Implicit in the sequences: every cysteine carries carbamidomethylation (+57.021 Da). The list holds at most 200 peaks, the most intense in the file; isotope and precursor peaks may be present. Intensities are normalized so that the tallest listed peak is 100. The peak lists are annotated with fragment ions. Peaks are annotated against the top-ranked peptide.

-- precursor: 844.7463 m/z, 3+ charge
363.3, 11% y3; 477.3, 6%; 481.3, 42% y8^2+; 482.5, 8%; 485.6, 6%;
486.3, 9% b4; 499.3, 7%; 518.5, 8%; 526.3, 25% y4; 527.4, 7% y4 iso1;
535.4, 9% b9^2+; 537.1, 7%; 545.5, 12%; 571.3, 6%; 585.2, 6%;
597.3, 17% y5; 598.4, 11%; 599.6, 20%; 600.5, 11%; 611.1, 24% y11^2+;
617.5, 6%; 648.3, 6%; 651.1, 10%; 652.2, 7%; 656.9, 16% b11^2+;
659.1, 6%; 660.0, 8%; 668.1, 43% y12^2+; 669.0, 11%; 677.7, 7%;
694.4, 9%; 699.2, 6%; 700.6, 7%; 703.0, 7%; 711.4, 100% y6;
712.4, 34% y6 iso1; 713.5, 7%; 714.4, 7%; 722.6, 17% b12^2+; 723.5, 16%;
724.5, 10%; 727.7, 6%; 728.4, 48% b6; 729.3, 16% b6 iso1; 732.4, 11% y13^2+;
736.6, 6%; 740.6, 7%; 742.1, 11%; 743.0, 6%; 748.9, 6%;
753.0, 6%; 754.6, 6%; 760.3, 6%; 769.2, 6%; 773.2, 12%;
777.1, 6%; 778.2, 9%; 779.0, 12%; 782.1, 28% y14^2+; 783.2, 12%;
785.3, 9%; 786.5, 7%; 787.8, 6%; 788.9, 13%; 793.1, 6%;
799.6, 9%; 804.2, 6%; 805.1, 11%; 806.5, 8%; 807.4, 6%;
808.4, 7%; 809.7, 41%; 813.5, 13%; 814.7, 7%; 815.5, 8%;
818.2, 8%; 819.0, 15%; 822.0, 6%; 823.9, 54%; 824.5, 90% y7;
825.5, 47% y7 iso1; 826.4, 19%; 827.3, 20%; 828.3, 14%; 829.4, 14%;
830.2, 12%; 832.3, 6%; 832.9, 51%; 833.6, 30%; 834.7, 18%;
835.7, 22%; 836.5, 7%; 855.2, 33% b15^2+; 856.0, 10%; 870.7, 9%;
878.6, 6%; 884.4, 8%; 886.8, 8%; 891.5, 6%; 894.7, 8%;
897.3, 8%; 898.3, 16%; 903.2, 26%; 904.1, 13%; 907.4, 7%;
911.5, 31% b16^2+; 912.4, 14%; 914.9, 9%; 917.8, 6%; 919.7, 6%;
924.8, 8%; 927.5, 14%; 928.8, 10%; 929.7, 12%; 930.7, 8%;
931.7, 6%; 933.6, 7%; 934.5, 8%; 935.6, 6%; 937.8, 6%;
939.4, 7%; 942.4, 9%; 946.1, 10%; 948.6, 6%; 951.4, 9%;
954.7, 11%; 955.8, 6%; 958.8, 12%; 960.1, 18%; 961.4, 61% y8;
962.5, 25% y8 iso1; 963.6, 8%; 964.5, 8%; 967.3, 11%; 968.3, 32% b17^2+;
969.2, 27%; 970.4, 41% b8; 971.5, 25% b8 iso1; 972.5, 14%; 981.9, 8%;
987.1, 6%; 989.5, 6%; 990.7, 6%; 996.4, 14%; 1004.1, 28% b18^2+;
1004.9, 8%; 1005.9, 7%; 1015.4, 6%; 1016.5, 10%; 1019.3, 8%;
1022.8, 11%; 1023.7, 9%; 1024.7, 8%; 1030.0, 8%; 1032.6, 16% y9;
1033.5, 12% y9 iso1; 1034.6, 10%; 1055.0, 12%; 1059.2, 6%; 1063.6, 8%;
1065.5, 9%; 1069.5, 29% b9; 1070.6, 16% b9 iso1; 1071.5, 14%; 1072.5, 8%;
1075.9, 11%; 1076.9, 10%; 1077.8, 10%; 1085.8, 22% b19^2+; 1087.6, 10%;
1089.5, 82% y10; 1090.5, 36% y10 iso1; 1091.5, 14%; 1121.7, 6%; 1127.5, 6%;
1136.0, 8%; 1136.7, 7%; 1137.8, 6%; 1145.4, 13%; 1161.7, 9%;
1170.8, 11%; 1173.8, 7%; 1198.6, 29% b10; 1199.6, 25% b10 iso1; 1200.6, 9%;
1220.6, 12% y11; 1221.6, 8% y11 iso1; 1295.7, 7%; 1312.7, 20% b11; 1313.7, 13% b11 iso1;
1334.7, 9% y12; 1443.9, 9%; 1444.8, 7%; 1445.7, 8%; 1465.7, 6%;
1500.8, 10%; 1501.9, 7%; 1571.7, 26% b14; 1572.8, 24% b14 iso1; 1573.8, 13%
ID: SRNQLELEVENMGAHLNAYTSR 0.99
Modified residues: none; Cleavages seen: 14 of 21; Measured neutral mass: 2531.217 Da

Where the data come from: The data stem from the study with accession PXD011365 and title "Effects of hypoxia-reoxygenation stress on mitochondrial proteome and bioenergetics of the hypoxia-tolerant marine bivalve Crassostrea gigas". Organism: Magallana gigas. Peptides were generated by digestion with trypsin. Expect fragment mass errors of up to 0.5 m/z.